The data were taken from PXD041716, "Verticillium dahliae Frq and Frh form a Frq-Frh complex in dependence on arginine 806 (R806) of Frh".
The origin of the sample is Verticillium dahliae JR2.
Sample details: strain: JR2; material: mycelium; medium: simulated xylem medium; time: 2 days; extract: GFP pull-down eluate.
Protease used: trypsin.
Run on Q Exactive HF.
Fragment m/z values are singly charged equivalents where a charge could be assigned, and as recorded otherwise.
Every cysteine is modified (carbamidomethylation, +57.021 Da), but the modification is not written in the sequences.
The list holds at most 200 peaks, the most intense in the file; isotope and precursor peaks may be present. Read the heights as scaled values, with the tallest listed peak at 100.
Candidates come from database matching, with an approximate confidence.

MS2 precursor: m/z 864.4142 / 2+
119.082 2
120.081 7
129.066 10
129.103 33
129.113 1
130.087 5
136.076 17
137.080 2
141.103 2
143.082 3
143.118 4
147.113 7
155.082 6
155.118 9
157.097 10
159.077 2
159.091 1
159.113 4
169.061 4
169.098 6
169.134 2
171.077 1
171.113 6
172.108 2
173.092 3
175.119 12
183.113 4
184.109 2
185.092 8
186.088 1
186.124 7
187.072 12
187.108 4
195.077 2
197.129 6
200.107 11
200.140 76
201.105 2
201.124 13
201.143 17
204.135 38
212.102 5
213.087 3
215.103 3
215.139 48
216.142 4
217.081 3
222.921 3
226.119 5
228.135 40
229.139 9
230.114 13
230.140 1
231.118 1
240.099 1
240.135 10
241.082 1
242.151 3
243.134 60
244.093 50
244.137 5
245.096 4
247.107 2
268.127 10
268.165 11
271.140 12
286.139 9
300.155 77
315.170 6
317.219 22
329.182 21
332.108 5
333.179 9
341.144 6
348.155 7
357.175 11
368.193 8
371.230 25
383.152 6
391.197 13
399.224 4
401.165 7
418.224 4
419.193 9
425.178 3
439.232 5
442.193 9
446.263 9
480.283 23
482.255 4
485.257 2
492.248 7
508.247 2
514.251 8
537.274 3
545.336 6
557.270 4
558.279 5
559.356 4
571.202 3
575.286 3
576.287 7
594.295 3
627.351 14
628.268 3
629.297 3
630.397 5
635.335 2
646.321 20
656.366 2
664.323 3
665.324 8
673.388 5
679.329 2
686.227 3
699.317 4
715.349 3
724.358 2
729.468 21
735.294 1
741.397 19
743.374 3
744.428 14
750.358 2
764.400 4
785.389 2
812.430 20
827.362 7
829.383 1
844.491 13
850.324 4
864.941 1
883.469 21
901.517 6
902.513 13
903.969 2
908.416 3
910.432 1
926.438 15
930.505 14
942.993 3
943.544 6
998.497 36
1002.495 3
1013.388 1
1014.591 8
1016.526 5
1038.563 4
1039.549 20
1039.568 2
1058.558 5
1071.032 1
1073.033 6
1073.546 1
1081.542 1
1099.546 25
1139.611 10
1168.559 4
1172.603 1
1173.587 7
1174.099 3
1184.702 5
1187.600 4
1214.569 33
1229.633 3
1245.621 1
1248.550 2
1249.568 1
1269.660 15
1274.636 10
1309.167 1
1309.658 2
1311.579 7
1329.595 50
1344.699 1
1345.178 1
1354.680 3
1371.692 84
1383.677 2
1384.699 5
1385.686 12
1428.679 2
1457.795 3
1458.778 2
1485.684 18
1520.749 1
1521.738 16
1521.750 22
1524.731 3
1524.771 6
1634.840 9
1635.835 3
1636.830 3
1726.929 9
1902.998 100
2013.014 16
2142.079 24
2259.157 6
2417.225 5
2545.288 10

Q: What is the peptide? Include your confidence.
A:
1. IEGVDN[Deamidated]TDAANFYLGK 90%

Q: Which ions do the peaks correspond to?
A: 147.11 is y1; 204.14 is y2; 317.22 is y3; 480.28 is y4; 627.35 is y5; 741.40 is y6; 812.43 is y7; 883.47 is y8; 998.50 is y9; 1099.55 is y10; 1214.57 is y11; 1329.60 is y12; 1485.68 is y14; 243.13 is b2; 300.16 is b3; 399.22 is b4; 514.25 is b5; 129.10 is y1-H2O; 130.09 is y1-NH3; 186.12 is y2-H2O; 187.11 is y2-NH3; 1081.54 is y10-H2O; 1311.58 is y12-H2O; 215.14 is a2; 371.23 is a4; 268.13 is int EGV-H2O; 286.14 is int EGV; 332.11 is int DN[Deamidated]T; 401.17 is int EGVD; 120.08 is Imm-F; 136.08 is Imm-Y; 137.08 is Imm-Y isotope; 216.14 is a2 isotope; 244.14 is b2 isotope

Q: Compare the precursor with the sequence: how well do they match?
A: The calculated m/z is 864.4098, so the error is +5.1 ppm.

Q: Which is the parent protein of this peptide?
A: 60S ribosomal protein L33-A (BJF96_g4705, A0AA45ALP8), residues 34 to 49 (other genes whose proteins hold it: 1).

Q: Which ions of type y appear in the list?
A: y1, y2, y3, y4, y5, y6, y7, y8, y9, y10, y11, y12 and y14.

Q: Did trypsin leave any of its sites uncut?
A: There are none.